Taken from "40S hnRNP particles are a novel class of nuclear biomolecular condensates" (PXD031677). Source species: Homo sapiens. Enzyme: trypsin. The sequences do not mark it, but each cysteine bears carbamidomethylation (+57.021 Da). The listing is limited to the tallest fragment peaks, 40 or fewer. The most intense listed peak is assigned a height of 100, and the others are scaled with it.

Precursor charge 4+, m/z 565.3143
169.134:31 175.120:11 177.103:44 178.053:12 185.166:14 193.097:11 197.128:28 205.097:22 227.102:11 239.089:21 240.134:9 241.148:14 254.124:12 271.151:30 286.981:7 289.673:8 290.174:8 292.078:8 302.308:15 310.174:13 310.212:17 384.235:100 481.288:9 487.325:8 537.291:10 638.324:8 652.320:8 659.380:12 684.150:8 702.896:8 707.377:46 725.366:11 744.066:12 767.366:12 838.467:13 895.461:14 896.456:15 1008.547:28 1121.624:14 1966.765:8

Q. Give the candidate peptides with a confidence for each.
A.
- NRLPPEFSPVIIKEWAAYK, probability 0.99

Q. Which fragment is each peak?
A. 169.13 (internal PV-CO); 197.13 (internal PV); 227.10 (internal PE); 241.15 (b4²⁺); 254.12 (b2-NH3); 271.15 (b2); 289.67 (b5²⁺); 310.17 (y2); 310.21 (internal PVI); 384.24 (b3); 481.29 (b4); 638.32 (y5); 659.38 (y11²⁺); 702.90 (y12²⁺); 707.38 (b6); 767.37 (y6); 895.46 (y7); 1008.55 (y8); 1121.62 (y9)

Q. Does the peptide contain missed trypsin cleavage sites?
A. 2, on the C-terminal side of R2 and K13.

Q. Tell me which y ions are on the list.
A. y2, y5, y6, y7, y8, y9, y11 and y12.

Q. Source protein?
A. Constitutive coactivator of PPAR-gamma-like protein 1 (FAM120A, Q9NZB2), residues 631 to 649.

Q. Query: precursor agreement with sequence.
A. We calculate m/z 565.3138, so the error is +1.0 ppm.